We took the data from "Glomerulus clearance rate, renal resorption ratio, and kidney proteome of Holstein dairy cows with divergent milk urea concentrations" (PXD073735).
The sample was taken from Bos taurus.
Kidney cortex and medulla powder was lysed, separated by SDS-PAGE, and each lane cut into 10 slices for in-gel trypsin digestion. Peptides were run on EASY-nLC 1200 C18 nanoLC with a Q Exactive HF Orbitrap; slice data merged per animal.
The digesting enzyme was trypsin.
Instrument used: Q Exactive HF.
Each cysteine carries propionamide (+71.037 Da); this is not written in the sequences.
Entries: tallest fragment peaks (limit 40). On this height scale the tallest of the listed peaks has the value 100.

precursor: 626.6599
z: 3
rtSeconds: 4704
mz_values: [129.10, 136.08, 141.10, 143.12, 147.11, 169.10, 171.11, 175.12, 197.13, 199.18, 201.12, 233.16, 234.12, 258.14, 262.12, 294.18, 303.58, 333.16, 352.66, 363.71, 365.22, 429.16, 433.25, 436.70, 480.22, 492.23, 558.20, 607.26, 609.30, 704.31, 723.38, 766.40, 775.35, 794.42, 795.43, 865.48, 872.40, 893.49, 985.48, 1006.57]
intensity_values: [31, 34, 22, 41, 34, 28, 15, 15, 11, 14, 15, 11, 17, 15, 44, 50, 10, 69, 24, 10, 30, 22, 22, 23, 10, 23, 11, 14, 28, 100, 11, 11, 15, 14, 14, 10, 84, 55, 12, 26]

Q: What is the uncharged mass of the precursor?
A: The value is 1876.958 Da, the product of (m/z − 1.00728) and 3.

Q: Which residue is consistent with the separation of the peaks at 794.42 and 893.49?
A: It works out to 99.07, which fits valine (V) (residue mass 99.07).

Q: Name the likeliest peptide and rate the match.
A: GLLELHMVLPAPDTDEK
Confidence: secure, 99%

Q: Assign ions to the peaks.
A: 129.10 y1-H2O+, 141.10 int. PA-CO, 143.12 a2+, 147.11 y1+, 169.10 int. PA, 171.11 b2+, 258.14 y2-H2O+, 352.66 y6++, 429.16 int. PDTD, 436.70 y8++, 492.23 y4+, 558.20 int. PDTDE, 607.26 y5+, 704.31 y6+, 775.35 y7+, 794.42 b7+, 872.40 y8+, 893.49 b8+, 985.48 y9+, 1006.57 b9+